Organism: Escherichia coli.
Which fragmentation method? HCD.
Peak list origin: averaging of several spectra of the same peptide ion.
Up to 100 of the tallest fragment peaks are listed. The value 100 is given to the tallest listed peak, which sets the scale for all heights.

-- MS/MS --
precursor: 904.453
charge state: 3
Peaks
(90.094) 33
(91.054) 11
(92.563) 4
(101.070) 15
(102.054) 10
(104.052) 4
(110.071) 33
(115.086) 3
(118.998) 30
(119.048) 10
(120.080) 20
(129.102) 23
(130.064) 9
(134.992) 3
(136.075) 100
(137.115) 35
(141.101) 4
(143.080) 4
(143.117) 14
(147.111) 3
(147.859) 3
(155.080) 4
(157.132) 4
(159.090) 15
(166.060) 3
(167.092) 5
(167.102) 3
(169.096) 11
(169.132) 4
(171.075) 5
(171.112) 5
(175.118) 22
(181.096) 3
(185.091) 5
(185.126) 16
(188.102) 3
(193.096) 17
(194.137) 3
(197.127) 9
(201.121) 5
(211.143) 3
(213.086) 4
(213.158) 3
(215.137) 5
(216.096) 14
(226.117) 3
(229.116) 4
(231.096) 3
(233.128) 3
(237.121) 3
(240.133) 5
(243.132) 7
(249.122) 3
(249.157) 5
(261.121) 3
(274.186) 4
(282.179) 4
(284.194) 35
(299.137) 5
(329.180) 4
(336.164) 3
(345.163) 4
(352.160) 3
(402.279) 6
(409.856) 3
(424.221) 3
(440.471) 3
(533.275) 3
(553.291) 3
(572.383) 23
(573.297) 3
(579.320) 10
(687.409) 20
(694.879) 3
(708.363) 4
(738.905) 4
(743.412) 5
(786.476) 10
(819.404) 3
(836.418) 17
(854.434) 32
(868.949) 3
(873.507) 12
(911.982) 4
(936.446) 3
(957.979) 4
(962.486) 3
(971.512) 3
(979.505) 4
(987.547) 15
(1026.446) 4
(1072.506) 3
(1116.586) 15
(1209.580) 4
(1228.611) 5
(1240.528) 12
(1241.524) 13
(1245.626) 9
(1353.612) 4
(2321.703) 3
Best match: NTLLHEQWCDLLEENSVDAVKVR (confident, 99%)
Modifications: none; Chemical formula: C117H187N33O39S; Matched intensity: 32%; Bond coverage: 17 of 22; Taxon: Escherichia coli; Stretches of unproven order: N1-T2, L4-H5, W8-D10, A19-V20
Fragment matches: y1 = 175.118; y2 = 274.186; y3 = 402.279; y5 = 572.383; y6 = 687.409; y7 = 786.476; y8 = 873.507; y9 = 987.547; y10 = 1116.586; y11 = 1245.626; b2 = 216.096; b3 = 329.180; b5 = 579.320; b6 = 708.363; b7 = 836.418; b10 = 1240.528; b11 = 1353.612; y11-NH3 = 1228.611; a2 = 188.102; imm Q = 101.070; imm E = 102.054; imm H = 110.071; imm W = 159.090; b10+i = 1241.524